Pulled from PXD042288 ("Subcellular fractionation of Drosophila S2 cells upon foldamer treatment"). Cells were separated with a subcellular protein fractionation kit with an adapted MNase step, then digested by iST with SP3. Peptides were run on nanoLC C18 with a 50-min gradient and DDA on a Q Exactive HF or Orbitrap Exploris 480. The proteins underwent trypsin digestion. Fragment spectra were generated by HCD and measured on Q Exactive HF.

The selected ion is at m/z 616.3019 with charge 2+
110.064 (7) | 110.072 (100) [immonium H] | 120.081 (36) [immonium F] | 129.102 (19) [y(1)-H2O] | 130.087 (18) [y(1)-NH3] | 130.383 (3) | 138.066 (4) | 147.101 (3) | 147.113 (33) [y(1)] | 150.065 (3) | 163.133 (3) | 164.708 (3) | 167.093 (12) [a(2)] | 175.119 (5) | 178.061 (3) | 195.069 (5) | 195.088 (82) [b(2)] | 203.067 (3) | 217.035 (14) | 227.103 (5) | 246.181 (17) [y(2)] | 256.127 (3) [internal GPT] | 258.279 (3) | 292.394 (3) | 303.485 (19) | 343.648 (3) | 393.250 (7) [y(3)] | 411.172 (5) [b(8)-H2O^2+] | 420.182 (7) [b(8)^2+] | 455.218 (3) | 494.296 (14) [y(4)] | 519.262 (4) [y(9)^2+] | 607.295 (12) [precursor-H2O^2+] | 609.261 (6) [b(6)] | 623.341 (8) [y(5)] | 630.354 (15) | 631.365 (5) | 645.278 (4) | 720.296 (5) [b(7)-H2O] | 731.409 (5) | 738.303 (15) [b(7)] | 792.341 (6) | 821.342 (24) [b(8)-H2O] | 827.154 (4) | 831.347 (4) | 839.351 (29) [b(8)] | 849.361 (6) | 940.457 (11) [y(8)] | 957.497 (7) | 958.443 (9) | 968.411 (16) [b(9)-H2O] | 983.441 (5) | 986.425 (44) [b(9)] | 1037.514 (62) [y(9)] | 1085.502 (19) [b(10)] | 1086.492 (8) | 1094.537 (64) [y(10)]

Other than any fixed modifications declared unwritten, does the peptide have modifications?
No, there is none to report.

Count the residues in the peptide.
Residues: 11.

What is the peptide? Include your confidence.
HGPTSEETFVK - 0.99

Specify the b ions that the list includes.
b2, b6, b7, b8, b9 and b10.

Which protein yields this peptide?
Ubiquitin carboxyl-terminal hydrolase (Uch, P35122), residues 188 to 198.

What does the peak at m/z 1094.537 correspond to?
m/z 1094.537 is due to y(10), that is, the last 10 residues (GPTSEETFVK), charge 1+.

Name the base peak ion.
The peak at m/z 110.072 belongs to immonium H, i.e. the immonium ion of histidine.